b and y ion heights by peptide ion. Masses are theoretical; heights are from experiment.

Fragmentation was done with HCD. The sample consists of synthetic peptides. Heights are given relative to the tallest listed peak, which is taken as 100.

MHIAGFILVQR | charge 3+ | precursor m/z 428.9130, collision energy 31
657.318  64.7 [b6]
628.414  25.0 [y5]
515.330  100.0 [y4]
510.249  31.4 [b5]
402.246  81.2 [y3]
382.191  18.4 [b3]
303.178  25.4 [y2]
269.107  18.2 [b2]
175.119  16.9 [y1]

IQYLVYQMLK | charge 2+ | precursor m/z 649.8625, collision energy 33
1185.634  4.8 [y9]
1057.575  100.0 [y8]
1039.528  1.0 [b8]
894.512  37.5 [y7]
781.428  40.7 [y6]
780.429  1.3 [b6]
682.359  47.1 [y5]
617.366  1.1 [b5]
519.296  14.2 [y4]
518.297  2.8 [b4]
405.213  28.5 [b3]
391.237  13.0 [y3]
260.197  6.8 [y2]
242.150  93.1 [b2]
147.113  8.7 [y1]

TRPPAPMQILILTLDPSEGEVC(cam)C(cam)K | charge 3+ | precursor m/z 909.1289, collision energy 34
1660.945  11.4 [b15]
1218.703  32.8 [b11]
1180.461  23.6 [y10]
1105.619  35.2 [b10]
1065.434  100.0 [y9]
992.535  43.4 [b9]
968.381  14.3 [y8]
879.451  31.2 [b8]
752.307  25.7 [y6]
666.397  8.8 [b12²⁺]
609.855  19.8 [b11²⁺]
566.242  22.6 [y4]
553.313  53.6 [b10²⁺]
533.221  9.5 [y9²⁺]
523.299  9.9 [b5]
496.771  73.6 [b9²⁺]
467.174  32.2 [y3]
440.229  29.1 [b8²⁺]
307.143  21.3 [y2]
147.113  22.0 [y1]

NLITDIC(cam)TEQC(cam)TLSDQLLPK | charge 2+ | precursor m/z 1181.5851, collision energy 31
1920.904  8.9 [y16]
1805.877  7.6 [y15]
1692.793  36.5 [y14]
1532.762  16.2 [y13]
1302.672  16.4 [y11]
1174.614  21.5 [y10]
1014.583  10.6 [y9]
913.535  10.1 [y8]
800.451  25.9 [y7]
713.419  15.3 [y6]
670.377  15.6 [b6]
598.392  19.9 [y5]
557.293  37.5 [b5]
442.266  15.1 [b4]
357.250  30.7 [y3]
341.218  84.9 [b3]
244.166  100.0 [y2]
228.134  87.5 [b2]
147.113  16.4 [y1]